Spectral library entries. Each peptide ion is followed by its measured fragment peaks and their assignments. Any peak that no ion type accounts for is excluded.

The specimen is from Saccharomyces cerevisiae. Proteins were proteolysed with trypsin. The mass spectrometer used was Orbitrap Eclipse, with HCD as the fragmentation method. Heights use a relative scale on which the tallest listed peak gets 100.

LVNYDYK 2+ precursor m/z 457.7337
* 185.164|92 a2
* 213.160|12 b2
* 250.118|10 NY-CO internal
* 278.113|25 NY internal
* 310.175|52 y2
* 393.138|27 NYD internal
* 425.202|23 y3
* 588.265|15 y4
* 685.283|16 y5-NH3
* 702.307|100 y5
* 801.374|42 y6
Match probability: 99%

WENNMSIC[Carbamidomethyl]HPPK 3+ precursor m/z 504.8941
* 159.091|41 immonium W
* 244.165|23 y2
* 341.217|100 y3
* 478.272|9 y4
* 527.188|21 b4-NH3
* 544.212|8 b4
* 638.308|26 y5
* 654.797|10 y11-H2O++
* 751.390|23 y6
* 838.421|45 y7
* 969.456|8 y8
Match probability: 99%